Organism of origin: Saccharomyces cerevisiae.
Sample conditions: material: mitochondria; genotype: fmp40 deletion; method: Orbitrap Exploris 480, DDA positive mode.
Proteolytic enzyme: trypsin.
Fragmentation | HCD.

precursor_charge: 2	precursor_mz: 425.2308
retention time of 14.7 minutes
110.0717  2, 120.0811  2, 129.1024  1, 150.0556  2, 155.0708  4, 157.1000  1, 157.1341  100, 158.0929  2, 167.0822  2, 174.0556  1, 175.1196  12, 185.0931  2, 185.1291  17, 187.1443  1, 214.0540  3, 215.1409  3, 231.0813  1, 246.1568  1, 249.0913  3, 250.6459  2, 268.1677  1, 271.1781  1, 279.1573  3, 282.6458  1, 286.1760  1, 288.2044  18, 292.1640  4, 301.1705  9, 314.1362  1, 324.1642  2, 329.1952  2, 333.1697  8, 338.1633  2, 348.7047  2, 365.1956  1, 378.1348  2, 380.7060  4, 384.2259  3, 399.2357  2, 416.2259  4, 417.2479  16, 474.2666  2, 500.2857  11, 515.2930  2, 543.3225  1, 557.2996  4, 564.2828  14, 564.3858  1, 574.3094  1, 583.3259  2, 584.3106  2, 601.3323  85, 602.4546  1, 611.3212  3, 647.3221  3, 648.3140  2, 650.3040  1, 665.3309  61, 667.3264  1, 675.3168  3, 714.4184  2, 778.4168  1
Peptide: AITM[+15.9949]EIR (confidence 0.98)
Molecular formula: C35H64N10O12S; Theoretical neutral mass: 848.4426 Da; Precursor mass error: +5.2 ppm; Stretches of unproven order: none
Peaks accounted for:
175.12  y1
288.20  y2
417.25  y3
564.28  y4
282.65  y4++
665.33  y5
333.17  y5++
778.42  y6
185.13  b2
286.18  b3
158.09  y1-NH3
271.18  y2-NH3
399.24  y3-H2O
500.29  y4-CH4SO
250.65  y4-CH4SO++
601.33  y5-CH4SO
647.32  y5-H2O
301.17  y5-CH4SO++
324.16  y5-H2O++
714.42  y6-CH4SO
380.71  y6-H2O++
268.17  b3-H2O
157.13  a2
416.23  prec-H2O++
187.14  internal IT-CO
215.14  internal IT
231.08  internal TM[+15.9949]-H2O
249.09  internal TM[+15.9949]
378.13  internal TM[+15.9949]E